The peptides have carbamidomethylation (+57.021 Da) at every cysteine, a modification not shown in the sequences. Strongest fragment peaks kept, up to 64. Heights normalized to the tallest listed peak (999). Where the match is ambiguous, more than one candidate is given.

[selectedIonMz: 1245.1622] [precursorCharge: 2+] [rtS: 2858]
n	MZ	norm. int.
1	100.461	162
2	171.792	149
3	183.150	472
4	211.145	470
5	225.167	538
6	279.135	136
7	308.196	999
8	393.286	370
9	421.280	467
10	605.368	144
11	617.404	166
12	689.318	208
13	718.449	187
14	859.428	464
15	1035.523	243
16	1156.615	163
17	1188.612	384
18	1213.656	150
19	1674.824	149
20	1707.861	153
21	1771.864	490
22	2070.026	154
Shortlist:
1. LPPLPVTPGM[+15.9949]EGAGVVVAVGEGVGDR (very likely, 90%)
Mods: oxidation on M10
Formula: C109H181N29O35S
Error: +4.1 ppm
Protein's organism: Mus musculus
Measured neutral mass: 2488.310 Da
Order not shown by the fragments: P5-V6, G9-A13, A18-V19, G20-R26
Ions assigned:
m/z 308.196: b_3
m/z 1771.864: y_19
m/z 183.150: a_2
m/z 211.145: b_2
m/z 421.280: b_4
m/z 859.428: y_9
m/z 1188.612: y_25++
m/z 393.286: a_4
m/z 689.318: y_7
m/z 718.449: b_7
m/z 617.404: b_6
m/z 1156.615: y_12
m/z 1707.861: y_19-CH4SO
m/z 1213.656: y_13
m/z 1674.824: y_18
m/z 605.368: PPLPVT internal

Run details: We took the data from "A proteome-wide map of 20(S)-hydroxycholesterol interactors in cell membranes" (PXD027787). Sample origin: Mus musculus. Conditions of this sample: strain: NIH3T3; material: cell lysate; extract: biotinylated 20(S)-hydroxycholesterol probe pulldown. The peptides come from proteins digested with trypsin. These are HCD spectra.